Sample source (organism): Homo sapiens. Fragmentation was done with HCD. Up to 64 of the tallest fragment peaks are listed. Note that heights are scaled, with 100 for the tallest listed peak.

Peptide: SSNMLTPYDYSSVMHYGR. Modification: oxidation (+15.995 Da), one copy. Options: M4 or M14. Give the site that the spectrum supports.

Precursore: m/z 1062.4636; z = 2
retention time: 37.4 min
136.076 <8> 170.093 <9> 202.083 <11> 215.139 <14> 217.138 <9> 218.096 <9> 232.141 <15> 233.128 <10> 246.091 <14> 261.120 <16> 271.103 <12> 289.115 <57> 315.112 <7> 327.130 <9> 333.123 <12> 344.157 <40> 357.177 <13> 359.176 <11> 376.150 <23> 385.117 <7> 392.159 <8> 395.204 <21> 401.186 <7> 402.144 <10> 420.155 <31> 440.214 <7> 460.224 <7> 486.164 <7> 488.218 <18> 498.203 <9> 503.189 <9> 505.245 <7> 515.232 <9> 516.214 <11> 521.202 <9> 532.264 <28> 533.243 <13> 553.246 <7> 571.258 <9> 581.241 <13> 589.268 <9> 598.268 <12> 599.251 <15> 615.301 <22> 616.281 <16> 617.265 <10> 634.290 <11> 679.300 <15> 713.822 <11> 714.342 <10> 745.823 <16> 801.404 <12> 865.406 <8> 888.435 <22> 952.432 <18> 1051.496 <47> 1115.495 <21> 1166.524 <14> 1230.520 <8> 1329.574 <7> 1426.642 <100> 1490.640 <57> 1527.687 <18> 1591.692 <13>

site: M14 | peptide: SSNMLTPYDYSSVM(+15.99)HYGR. M14, not M4, is consistent with b4 at 420.155, y9 at 1115.495 and y12 at 1490.640.

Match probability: 99%
Peak assignments: 232.141 y2; 395.204 y3; 532.264 y4; 679.300 y5; 865.406 y7; 952.432 y8; 1115.495 y9; 1230.520 y10; 1490.640 y12; 745.823 y12++; 1591.692 y13; 289.115 b3; 420.155 b4; 533.243 b5; 634.290 b6; 615.301 y5-CH4SO; 801.404 y7-CH4SO; 888.435 y8-CH4SO; 1051.496 y9-CH4SO; 1166.524 y10-CH4SO; 1426.642 y12-CH4SO; 713.822 y12-CH4SO++; 1527.687 y13-CH4SO; 271.103 b3-H2O; 402.144 b4-H2O; 515.232 b5-H2O; 516.214 b5-NH3; 616.281 b6-H2O; 617.265 b6-NH3; 261.120 a3; 392.159 a4; 505.245 a5; 202.083 int(SN); 215.139 int(LT); 218.096 int(NM-CO); 246.091 int(NM); 315.112 int(SNM-H2O); 333.123 int(SNM); 359.176 int(NML); 376.150 int(PYD); 460.224 int(NMLT); 136.076 Imm-Y